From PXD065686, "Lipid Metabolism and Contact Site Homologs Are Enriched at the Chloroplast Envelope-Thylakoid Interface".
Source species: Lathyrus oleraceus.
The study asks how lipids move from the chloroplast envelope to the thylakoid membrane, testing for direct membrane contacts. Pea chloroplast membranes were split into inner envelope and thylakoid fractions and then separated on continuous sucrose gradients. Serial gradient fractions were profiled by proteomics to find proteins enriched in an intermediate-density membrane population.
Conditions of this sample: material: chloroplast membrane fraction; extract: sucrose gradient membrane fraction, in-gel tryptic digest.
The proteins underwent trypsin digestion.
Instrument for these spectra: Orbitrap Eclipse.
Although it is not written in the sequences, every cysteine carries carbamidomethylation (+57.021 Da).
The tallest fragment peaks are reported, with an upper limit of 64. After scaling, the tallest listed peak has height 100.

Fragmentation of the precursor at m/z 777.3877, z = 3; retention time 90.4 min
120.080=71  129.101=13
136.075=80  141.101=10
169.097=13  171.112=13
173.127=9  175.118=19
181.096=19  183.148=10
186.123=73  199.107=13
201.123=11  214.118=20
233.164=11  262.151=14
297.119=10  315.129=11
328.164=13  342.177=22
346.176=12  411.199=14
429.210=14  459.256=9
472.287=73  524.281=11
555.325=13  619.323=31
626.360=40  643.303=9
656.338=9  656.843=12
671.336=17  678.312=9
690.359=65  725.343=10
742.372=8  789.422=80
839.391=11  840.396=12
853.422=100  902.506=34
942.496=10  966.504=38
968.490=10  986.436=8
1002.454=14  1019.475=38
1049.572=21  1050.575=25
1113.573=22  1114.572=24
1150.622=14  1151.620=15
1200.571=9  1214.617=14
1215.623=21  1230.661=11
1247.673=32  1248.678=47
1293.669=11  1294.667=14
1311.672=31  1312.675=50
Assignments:
| m/z | ion |
|---|---|
| 175.118 | y1 +R |
| 262.151 | y2 +S |
| 472.287 | y4 +PI |
| 619.323 | y5 +M(+15.99) |
| 690.359 | y6 +A |
| 853.422 | y7 +Y |
| 966.504 | y8 +L |
| 1113.573 | y9 +F |
| 1214.617 | y10 +T |
| 1311.672 | y11 +P |
| 656.338 | y11^2 |
| 214.118 | b2 +NV |
| 342.177 | b3 +Q |
| 429.210 | b4 +S |
| 671.336 | b6 +LE |
| 742.372 | b7 +A |
| 1019.475 | b9 +NY |
| 555.325 | y5-CH4SO |
| 626.360 | y6-CH4SO |
| 789.422 | y7-CH4SO |
| 902.506 | y8-CH4SO |
| 1049.572 | y9-CH4SO |
| 1150.622 | y10-CH4SO |
| 1247.673 | y11-CH4SO |
| 1293.669 | y11-H2O |
| 411.199 | b4-H2O |
| 524.281 | b5-H2O |
| 725.343 | b7-NH3 |
| 839.391 | b8-NH3 |
| 1002.454 | b9-NH3 |
| 186.123 | a2 |
| 171.112 | PT-CO internal |
| 173.127 | SL-CO internal |
| 181.096 | PT-H2O internal |
| 199.107 | PT internal |
| 201.123 | SL internal |
| 297.119 | EAN-H2O internal |
| 315.129 | EAN internal |
| 328.164 | PTF-H2O internal |
| 346.176 | PTF internal |
| 459.256 | PTFL internal |
| 120.080 | imm. F |
| 136.075 | imm. Y |
| 656.843 | y11^2 13C |
| 840.396 | b8-NH3 13C |
| 1050.575 | y9-CH4SO 13C |
| 1114.572 | y9 13C |
| 1151.620 | y10-CH4SO 13C |
| 1248.678 | y11-CH4SO 13C |
| 1294.667 | y11-H2O 13C |
Possible peptides: {"NVQSLEANYPTFLYAM(+15.99)PISR": "high"}
Modifications: oxidation on M16
Error: +0.0 ppm
Bond coverage: 15 of 19
From protein: Lycopene epsilon cyclase (KIW84_013864, A0A9D5GYP2)
Location: 300-319
Organism: Pisum sativum